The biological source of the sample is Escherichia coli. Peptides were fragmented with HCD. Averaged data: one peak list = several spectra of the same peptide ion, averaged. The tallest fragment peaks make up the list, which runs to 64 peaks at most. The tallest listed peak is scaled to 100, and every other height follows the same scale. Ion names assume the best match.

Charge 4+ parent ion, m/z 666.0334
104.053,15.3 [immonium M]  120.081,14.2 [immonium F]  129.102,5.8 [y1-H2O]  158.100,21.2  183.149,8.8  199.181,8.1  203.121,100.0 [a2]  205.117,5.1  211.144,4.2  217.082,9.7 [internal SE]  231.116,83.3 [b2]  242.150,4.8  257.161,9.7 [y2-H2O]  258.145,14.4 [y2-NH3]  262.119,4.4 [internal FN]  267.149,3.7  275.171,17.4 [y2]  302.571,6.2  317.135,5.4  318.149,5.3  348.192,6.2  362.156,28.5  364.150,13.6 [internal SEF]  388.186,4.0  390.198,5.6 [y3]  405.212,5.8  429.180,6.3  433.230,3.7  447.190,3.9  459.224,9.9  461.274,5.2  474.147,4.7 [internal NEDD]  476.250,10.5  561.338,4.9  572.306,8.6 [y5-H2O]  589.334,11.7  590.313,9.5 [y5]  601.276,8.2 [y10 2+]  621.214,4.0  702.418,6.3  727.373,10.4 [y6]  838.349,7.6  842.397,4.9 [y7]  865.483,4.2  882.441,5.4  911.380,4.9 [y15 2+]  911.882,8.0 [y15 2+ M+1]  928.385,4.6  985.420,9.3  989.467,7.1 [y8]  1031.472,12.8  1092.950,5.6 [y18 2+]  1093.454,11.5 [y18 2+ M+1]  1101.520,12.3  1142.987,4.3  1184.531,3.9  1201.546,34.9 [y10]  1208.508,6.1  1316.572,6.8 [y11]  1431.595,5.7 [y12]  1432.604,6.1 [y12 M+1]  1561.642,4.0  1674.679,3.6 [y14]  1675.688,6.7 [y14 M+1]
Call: MVM[Oxidation]VSEFFNEDDPDFDHSLDQK
Conf.: 95%
Other candidates: none found
Modified residues: oxidation on M3
Share of listed intensity explained: 63%
Bond coverage: 13 of 21
From protein: Spermidine/putrescine import ATP-binding protein PotA (potA, P69874)
Position in protein: 338-359